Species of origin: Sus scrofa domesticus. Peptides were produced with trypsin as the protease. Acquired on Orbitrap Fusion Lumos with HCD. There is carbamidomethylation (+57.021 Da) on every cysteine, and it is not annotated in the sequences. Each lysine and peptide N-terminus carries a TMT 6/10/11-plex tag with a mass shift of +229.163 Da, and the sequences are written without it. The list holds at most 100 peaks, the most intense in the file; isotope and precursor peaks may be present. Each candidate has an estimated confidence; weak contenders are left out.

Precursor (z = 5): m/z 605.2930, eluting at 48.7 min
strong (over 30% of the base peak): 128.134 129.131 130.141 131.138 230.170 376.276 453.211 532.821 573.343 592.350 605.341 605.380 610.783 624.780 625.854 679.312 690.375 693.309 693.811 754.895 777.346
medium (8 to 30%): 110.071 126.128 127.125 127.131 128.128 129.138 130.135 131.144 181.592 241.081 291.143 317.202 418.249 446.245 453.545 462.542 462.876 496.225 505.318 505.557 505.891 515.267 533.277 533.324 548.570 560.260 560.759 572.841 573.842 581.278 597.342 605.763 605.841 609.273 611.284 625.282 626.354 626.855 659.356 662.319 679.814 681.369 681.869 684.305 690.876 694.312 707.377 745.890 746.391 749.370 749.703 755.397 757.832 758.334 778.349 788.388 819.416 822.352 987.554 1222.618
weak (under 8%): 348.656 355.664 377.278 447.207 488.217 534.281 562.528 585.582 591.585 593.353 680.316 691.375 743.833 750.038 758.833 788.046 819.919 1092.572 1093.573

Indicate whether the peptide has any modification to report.
No, nothing to report.

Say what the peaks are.
- y1 +K, 376.28
- y2 +E, 505.32
- y3 +S, 592.35
- y4 +D, 707.38
- y5++ +K, 532.82
- y6++ +E, 597.34
- y7++ +G, 625.85
- y8++ +E, 690.38
- y9++ +E, 754.90
- y10++ +E, 819.42
- y15+++, 749.37
- b1 +S, 317.20
- b2 +E, 446.25
- b3 +S, 533.28
- b4 +E, 662.32
- b5 +D, 777.35
- b8++ +GER, 560.26
- b9++ +E, 624.78
- b10++ +H, 693.31
- b10+++, 462.54
- b11++ +E, 757.83
- b11+++, 505.56
- b12++ +E, 822.35
- b12+++, 548.57
- b13+++ +E, 591.59
- y8-H2O++, 681.37
- y9-H2O++, 745.89
- b3-H2O, 515.27
- b10-H2O++, 684.31
- a2, 418.25
- internal-GEKD, 659.36
- imm(H), 110.07
- whole tag, 230.17
- tag reporter, 126.13
- tag reporter, 127.13
- tag reporter, 127.13
- tag reporter, 128.13
- tag reporter, 128.13
- tag reporter, 129.13
- tag reporter, 129.14
- tag reporter, 130.14
- tag reporter, 130.14
- tag reporter, 131.14
- tag reporter, 131.14
- y1 13C, 377.28
- b10+++ 13C, 462.88
- b11+++ 13C, 505.89
- y5++ 13C, 533.32
- b3 13C, 534.28
- b8++ 13C, 560.76
- y3 13C, 593.35
- b9++ 13C, 625.28
- y7++ 13C, 626.35
- y7++ 13C2, 626.86
- y8-H2O++ 13C, 681.87
- y8++ 13C, 690.88
- y8++ 13C2, 691.38
- b10++ 13C, 693.81
- b10++ 13C2, 694.31
- y9-H2O++ 13C, 746.39
- y15+++ 13C, 749.70
- y15+++ 13C2, 750.04
- y9++ 13C, 755.40
- b11++ 13C, 758.33
- b11++ 13C2, 758.83
- b5 13C, 778.35
- y10++ 13C, 819.92

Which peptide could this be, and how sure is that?
SESEDGEREHEEEGEKDSEK
Confidence: confident, 99%

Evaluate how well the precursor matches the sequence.
The calculated m/z comes out at 605.2924, for an error of +1.0 ppm.

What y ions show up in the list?
y1, y2, y3, y4, y5, y6, y7, y8, y9, y10 and y15.

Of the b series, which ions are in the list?
b1, b2, b3, b4, b5, b8, b9, b10, b11, b12 and b13.

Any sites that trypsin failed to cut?
2 left uncut: after R8 and K16.